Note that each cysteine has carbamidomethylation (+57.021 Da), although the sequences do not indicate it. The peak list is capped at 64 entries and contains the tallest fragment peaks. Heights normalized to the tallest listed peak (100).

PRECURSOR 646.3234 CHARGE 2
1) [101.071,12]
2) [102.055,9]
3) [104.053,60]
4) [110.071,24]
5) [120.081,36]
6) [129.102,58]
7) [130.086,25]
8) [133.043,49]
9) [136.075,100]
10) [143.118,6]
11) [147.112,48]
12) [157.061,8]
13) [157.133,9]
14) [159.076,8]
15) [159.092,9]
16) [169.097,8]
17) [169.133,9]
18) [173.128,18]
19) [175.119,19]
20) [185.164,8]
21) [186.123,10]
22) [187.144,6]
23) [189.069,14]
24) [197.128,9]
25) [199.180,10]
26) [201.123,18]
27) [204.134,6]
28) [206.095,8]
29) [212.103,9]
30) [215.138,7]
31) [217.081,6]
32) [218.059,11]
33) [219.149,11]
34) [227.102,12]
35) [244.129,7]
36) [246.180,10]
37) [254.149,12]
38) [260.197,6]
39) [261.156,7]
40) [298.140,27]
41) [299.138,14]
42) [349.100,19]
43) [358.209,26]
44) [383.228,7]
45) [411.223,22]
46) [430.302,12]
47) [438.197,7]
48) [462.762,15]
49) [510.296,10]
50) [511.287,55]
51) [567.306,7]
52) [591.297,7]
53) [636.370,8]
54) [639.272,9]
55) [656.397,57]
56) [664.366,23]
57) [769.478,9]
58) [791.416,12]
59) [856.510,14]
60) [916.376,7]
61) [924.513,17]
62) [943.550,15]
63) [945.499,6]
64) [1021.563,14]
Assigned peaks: imm E 102.055, imm M 104.053, y1-H2O 129.102, y1-NH3 130.086, imm C(cam) 133.043, y1 147.112, b2 189.069, y2 246.180, int PEA 298.140, b3 349.100, int LPEA 411.223, y4 430.302, y6 656.397, y7 769.478, y8 856.510, y9 943.550
Call: MGCSSLPEALVK 99%
PTMs: only the fixed ones; Formula: C54H94N14O18S2; Precursor mass error: +0.8 ppm; Observed mass: 1290.632 Da; Order taken from the database: M1-G2, P7-E8, A9-L10

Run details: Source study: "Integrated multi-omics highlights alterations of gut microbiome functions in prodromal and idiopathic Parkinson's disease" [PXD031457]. Conditions of this sample: organism: human gut metagenome; material: feces. Proteolysis was carried out with trypsin. Mass spectrometer: Q Exactive HF.